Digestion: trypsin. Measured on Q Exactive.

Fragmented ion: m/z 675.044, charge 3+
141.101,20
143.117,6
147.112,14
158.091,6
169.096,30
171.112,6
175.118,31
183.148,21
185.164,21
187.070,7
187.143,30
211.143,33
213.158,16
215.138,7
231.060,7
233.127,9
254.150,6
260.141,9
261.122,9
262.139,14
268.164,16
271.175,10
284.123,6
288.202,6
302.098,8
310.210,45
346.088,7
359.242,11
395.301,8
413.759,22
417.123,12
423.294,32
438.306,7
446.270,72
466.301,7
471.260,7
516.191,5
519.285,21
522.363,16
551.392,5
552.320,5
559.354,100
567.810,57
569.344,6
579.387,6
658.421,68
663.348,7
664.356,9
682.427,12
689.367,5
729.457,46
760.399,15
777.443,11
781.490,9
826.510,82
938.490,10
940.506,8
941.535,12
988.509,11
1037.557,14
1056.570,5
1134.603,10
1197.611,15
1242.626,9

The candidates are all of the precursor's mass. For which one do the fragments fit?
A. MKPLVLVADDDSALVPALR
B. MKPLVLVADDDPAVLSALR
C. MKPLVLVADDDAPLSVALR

Chosen: B (MKPLVLVADDDPAVLSALR).

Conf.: 0.99
Assignments: 175.118 [y1+] | 288.202 [y2+] | 359.242 [y3+] | 446.270 [y4+] | 559.354 [y5+] | 658.421 [y6+] | 729.457 [y7+] | 826.510 [y8+] | 413.759 [y8++] | 941.535 [y9+] | 1056.570 [y10+] | 1242.626 [y12+] | 260.141 [b2+] | 569.344 [b5+] | 682.427 [b6+] | 781.490 [b7+] | 1197.611 [b11+] | 158.091 [y1-NH3+] | 271.175 [y2-NH3+] | 552.320 [b5-NH3+] | 141.101 [PA-CO internal] | 143.117 [VA-CO internal] | 169.096 [PA internal] | 171.112 [VA internal] | 183.148 [PL-CO internal] | 185.164 [LV-CO internal] | 187.070 [AD internal] | 211.143 [PL internal] | 213.158 [LV internal] | 231.060 [DD internal] | 268.164 [PAV internal] | 284.123 [DPA internal] | 302.098 [ADD internal] | 310.210 [PLV internal] | 346.088 [DDD internal] | 417.123 [ADDD internal] | 423.294 [PLVL internal] | 438.306 [KPLV internal] | 522.363 [PLVLV internal]